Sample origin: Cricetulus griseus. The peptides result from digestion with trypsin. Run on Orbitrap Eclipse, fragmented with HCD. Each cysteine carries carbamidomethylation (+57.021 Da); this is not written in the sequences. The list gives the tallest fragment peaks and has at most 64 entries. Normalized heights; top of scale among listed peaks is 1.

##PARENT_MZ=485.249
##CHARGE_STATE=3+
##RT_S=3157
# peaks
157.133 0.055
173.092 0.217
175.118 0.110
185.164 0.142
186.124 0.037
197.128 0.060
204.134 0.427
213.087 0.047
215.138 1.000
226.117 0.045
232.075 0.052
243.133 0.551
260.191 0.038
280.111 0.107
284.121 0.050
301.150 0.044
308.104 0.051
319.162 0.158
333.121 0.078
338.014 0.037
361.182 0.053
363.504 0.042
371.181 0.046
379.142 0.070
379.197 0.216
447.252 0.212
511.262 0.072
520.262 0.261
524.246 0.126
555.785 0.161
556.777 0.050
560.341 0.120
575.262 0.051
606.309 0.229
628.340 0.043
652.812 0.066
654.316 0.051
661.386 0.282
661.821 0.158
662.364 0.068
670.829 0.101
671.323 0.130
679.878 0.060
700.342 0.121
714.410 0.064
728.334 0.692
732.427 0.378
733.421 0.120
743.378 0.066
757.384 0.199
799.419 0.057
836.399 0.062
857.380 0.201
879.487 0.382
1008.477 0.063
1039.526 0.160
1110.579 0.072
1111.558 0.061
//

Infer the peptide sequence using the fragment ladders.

A precursor at m/z 485.249 with charge 3+ means a neutral mass of 1452.725 Da.

y series read C-terminus first; origin at water plus a proton (19.018):
y2 204.134: +185.116 = a gap, perhaps G + K
y3 319.162: +115.028 = D
y4 447.252: +128.090 = K
y5 560.341: +113.089 = L/I
y6 661.386: +101.045 = T
y7 732.427: +71.041 = A
y8 879.487: +147.060 = F
y9 1039.526: +160.039 = C(+57.02)
y10 1110.579: +71.053 = A
What remains between the final y ion and the whole peptide (MH+)? 343.15 = a stretch that the mass alone does not identify

Reading, N- to C-terminus: (343.15 Da)ACFATLKD(185.116 Da) (unresolved stretches are given as masses). Leu and Ile weigh the same, so both are written L.

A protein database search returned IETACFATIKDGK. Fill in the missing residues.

343.15 Da is IET, whose residues add up to 343.174.
185.116 Da is GK, whose residues add up to 185.116.
Whole peptide: calculated 1452.728 Da, measured 1452.725.

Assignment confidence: 99%
Peak assignments: y2 at 204.134, y3 at 319.162, y4 at 447.252, y5 at 560.341, y6 at 661.386, y7 at 732.427, y8 at 879.487, y9 at 1039.526, y9++ at 520.262, y10 at 1110.579, y10++ at 555.785, y11++ at 606.309, y12++ at 670.829, b2 at 243.133, b12++ at 654.316, y2-H2O at 186.124, y3-H2O at 301.150, y7-H2O at 714.410, y9-H2O++ at 511.262, y12-H2O++ at 661.821, a2 at 215.138, TA internal at 173.092, AC internal at 232.075, CF-CO internal at 280.111, CF internal at 308.104, TAC internal at 333.121, ACF internal at 379.142